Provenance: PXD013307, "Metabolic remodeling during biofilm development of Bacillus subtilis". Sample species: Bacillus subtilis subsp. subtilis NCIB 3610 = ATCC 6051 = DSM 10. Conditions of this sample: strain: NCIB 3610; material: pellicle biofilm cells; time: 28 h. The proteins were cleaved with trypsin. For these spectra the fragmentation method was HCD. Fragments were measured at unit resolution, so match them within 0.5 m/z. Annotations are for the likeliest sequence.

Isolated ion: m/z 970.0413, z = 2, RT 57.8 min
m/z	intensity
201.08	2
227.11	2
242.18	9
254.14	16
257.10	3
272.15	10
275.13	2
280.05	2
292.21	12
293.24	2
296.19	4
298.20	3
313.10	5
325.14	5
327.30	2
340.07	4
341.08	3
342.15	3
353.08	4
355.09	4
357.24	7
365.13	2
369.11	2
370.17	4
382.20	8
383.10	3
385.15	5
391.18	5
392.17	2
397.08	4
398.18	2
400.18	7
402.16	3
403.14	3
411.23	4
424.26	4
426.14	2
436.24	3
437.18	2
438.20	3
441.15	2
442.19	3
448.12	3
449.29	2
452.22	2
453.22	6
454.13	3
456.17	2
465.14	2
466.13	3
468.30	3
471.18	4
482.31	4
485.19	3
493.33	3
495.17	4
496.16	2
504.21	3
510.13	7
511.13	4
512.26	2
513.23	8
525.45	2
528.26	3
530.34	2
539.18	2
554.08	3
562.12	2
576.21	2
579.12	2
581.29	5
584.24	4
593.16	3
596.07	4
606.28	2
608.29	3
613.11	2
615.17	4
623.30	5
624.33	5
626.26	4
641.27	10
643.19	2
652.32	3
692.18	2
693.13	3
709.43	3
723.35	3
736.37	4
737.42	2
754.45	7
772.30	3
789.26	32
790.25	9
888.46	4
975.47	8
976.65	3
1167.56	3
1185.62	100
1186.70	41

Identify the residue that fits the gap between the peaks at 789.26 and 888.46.
A gap of 99.20 fits valine (V), residue mass 99.07.

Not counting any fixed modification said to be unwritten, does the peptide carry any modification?
Modifications to report: none.

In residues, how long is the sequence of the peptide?
19 residues.

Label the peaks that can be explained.
y11 at 1185.62; y11 iso1 at 1186.70; y7 at 789.26; b3-H2O at 254.14; b3 at 272.15; b7 at 641.27; y7 iso1 at 790.25; b5 at 513.23; y9 at 975.47; a4 at 357.24; b8 at 754.45; b7-NH3 at 624.33; b7-H2O at 623.30; b5-H2O at 495.17; y8 at 888.46; b8-H2O at 736.37; y4 at 504.21; y7-NH3 at 772.30; y11-H2O at 1167.56; y9 iso1 at 976.65; y3 at 403.14; b2 at 201.08

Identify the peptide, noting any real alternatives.
LSALQAGLPLSVPGMTIDR
Reliability: high, 98%

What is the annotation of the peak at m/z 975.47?
The peak at m/z 975.47 is the ion y9, which here means the last 9 residues (SVPGMTIDR), charge 1+.

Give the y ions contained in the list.
y3, y4, y7, y8, y9 and y11.